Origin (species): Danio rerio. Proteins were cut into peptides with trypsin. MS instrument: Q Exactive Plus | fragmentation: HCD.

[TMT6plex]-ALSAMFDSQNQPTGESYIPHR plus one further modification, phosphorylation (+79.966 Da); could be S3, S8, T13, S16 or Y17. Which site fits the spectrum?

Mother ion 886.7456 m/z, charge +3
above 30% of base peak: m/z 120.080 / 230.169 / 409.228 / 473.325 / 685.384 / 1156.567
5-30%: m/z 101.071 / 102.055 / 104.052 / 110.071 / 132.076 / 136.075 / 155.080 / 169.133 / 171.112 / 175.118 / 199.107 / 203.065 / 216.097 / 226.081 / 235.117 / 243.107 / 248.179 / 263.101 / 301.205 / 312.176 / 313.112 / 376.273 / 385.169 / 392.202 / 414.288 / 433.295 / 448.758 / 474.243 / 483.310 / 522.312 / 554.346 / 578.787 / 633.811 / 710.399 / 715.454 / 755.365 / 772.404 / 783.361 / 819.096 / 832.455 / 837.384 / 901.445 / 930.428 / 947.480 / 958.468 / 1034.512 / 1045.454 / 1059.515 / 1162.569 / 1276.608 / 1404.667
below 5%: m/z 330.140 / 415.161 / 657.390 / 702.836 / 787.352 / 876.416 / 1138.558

For b5 at 783.361, b6 at 930.428 and b7 at 1045.454, S3 gives a match and placement on S8 gives none. S3 accounts for b5 at 783.361, y9 at 1059.515 and y10 at 1156.567, which T13 cannot do. S3, not S16, is consistent with y6 at 772.404, b5 at 783.361 and y10 at 1156.567. The modified site is S3, giving [TMT6plex]-ALS[Phospho]AMFDSQNQPTGESYIPHR.

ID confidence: almost certain, 99%
Fragment ions: 175.118 -> y1 | 312.176 -> y2 | 409.228 -> y3 | 522.312 -> y4 | 772.404 -> y6 | 901.445 -> y7 | 958.468 -> y8 | 1059.515 -> y9 | 1156.567 -> y10 | 578.787 -> y10^2 | 301.205 -> b1 | 414.288 -> b2 | 783.361 -> b5 | 930.428 -> b6 | 1045.454 -> b7 | 392.202 -> y3-NH3 | 1138.558 -> y10-H2O | 633.811 -> y11-H2O^2 | 483.310 -> b3-H3PO4 | 554.346 -> b4-H3PO4 | 832.455 -> b6-H3PO4 | 947.480 -> b7-H3PO4 | 1034.512 -> b8-H3PO4 | 1162.569 -> b9-H3PO4 | 1276.608 -> b10-H3PO4 | 1404.667 -> b11-H3PO4 | 755.365 -> a5 | 171.112 -> internal-PT-CO | 199.107 -> internal-PT | 203.065 -> internal-DS | 216.097 -> internal-SQ | 235.117 -> internal-PH | 243.107 -> internal-QN | 263.101 -> internal-FD | 330.140 -> internal-SQN | 385.169 -> internal-PTGE | 101.071 -> Imm-Q | 102.055 -> Imm-E | 104.052 -> Imm-M | 110.071 -> Imm-H | 120.080 -> Imm-F | 136.075 -> Imm-Y | 230.169 -> cleaved tag